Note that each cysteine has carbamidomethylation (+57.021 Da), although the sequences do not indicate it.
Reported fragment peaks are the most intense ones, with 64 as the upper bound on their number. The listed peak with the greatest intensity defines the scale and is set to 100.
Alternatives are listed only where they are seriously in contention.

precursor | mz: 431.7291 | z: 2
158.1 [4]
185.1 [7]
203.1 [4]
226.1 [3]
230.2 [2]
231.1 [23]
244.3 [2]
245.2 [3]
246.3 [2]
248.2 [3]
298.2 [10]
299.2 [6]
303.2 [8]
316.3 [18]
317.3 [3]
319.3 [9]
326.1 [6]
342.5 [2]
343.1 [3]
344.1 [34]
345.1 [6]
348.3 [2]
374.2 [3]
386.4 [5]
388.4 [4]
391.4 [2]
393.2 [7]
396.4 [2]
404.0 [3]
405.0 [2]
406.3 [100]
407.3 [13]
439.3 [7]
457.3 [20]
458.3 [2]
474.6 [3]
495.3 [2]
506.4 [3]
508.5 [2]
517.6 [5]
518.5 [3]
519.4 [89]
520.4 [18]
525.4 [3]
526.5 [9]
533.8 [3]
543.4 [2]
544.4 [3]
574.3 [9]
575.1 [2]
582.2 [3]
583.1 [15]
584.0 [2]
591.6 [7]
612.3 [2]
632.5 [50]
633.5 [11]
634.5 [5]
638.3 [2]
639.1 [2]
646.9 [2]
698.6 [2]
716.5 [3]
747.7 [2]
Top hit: N[Deamidated]DLISATK 99%
Calculated monoisotopic mass: 861.4444 Da; Error: -0.8 ppm; Cleavages seen: 6 of 7; Precursor neutral mass: 861.444 Da; Order not shown by the fragments: N1-D2
Annotated peaks: a(2) 203.1, y(2)-H2O 230.2, b(2) 231.1, y(2) 248.2, a(3) 316.3, y(3) 319.3, b(3)-H2O 326.1, b(3) 344.1, y(4) 406.3, y(4) M+1 407.3, b(4)-H2O 439.3, b(4) 457.3, b(4) M+1 458.3, y(5) 519.4, y(5) M+1 520.4, b(5) 544.4, y(6) 632.5, y(6) M+1 633.5, b(7) 716.5

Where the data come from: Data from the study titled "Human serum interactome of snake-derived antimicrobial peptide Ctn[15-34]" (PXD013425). The analysed material came from Homo sapiens. Affinity-purified serum proteins reduced (DTT), alkylated (iodoacetamide), trypsin-digested in solution, desalted on UltraMicroSpin columns, analysed by LC-MS/MS on an LTQ-Orbitrap Velos Pro. Protease used: trypsin. Measured on LTQ Orbitrap Velos (CID). Expect fragment mass errors of up to 0.5 m/z.